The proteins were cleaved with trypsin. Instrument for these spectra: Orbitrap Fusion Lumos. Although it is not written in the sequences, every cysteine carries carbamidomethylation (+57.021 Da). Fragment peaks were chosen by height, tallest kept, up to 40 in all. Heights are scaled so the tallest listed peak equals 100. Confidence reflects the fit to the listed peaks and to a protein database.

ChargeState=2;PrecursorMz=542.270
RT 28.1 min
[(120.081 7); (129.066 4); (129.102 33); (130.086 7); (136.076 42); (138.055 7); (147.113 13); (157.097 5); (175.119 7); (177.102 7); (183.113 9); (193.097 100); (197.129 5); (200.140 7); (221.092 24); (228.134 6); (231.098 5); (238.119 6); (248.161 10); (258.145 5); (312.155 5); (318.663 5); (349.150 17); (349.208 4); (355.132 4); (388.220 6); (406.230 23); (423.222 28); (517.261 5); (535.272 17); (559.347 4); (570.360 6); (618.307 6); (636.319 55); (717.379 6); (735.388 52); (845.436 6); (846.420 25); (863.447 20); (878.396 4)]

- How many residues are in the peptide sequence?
  10 residues in total.

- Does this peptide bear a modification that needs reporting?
  None.

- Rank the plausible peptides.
  GYQVTEGTTK
Match confidence: 0.99
Lower-ranked matches: none

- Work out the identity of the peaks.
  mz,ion
129.10,y1-H2O
130.09,y1-NH3
136.08,immonium Y
147.11,y1
193.10,a2
200.14,int QV-CO
221.09,b2
228.13,int QV
231.10,int TE
248.16,y2
318.66,y6++
349.15,b3
349.21,y3
388.22,y4-H2O
406.23,y4
423.22,y8-H2O++
517.26,y5-H2O
535.27,y5
618.31,y6-H2O
636.32,y6
717.38,y7-H2O
735.39,y7
845.44,y8-H2O
846.42,y8-NH3
863.45,y8

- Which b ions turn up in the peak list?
  b2 and b3.

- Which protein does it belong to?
  Uncharacterized protein (EHI_109920, C4M3L1), residues 196 to 205.